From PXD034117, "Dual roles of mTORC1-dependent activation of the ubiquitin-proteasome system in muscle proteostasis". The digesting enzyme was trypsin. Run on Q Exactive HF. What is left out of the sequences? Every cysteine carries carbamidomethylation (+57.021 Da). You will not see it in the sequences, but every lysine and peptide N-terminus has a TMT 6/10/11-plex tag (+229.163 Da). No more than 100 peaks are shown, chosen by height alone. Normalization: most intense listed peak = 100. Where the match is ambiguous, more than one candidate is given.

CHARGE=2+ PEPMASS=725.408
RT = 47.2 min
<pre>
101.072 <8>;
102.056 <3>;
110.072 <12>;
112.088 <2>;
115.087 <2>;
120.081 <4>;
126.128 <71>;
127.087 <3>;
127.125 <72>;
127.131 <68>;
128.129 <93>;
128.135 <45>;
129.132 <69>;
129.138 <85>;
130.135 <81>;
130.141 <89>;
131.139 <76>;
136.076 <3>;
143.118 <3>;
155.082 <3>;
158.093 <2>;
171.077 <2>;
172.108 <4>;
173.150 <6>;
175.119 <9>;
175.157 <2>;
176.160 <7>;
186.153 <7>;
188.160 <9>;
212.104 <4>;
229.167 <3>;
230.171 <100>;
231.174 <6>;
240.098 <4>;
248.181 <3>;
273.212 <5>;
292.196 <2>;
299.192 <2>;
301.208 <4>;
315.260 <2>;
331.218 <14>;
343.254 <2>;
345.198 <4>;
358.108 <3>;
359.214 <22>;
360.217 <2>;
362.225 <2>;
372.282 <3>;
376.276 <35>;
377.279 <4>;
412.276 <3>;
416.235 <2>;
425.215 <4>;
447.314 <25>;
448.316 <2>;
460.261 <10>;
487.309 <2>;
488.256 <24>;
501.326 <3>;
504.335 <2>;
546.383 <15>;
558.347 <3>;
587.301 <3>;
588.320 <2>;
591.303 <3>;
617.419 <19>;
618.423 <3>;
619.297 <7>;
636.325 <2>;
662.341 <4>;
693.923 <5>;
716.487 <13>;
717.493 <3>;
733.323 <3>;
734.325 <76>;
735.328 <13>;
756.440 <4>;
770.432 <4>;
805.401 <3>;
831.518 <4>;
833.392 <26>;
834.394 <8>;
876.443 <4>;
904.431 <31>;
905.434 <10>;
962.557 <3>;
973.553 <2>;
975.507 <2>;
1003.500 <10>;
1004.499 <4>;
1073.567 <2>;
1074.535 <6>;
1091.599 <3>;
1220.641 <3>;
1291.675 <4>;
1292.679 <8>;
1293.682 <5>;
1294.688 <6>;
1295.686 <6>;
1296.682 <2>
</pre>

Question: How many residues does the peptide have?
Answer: Residue count: 9.

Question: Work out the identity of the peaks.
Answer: 376.276 [y1], 447.314 [y2], 546.383 [y3], 617.419 [y4], 716.487 [y5], 831.518 [y6], 962.557 [y7], 1091.599 [y8], 359.214 [b1], 488.256 [b2], 619.297 [b3], 734.325 [b4], 833.392 [b5], 904.431 [b6], 1003.500 [b7], 1074.535 [b8], 331.218 [a1], 460.261 [a2], 591.303 [a3], 805.401 [a5], 975.507 [a7], 102.056 [immonium E], 230.171 [intact tag], 126.128 [reporter ion], 127.125 [reporter ion], 127.131 [reporter ion], 128.129 [reporter ion], 128.135 [reporter ion], 129.132 [reporter ion], 129.138 [reporter ion], 130.135 [reporter ion], 130.141 [reporter ion], 131.139 [reporter ion], 231.174 [intact tag iso1], 360.217 [b1 iso1], 377.279 [y1 iso1], 448.316 [y2 iso1], 618.423 [y4 iso1], 717.493 [y5 iso1], 735.328 [b4 iso1], 834.394 [b5 iso1], 905.434 [b6 iso1], 1004.499 [b7 iso1]

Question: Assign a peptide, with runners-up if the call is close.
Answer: EEMDVAVAK
Match confidence: 0.99

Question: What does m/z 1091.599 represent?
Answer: Assignment for m/z 1091.599: y8, i.e. the last 8 residues (EMDVAVAK), charge 1+.

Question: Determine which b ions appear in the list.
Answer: b1, b2, b3, b4, b5, b6, b7 and b8.

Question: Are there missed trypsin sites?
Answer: Zero.

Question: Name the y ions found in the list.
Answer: y1, y2, y3, y4, y5, y6, y7 and y8.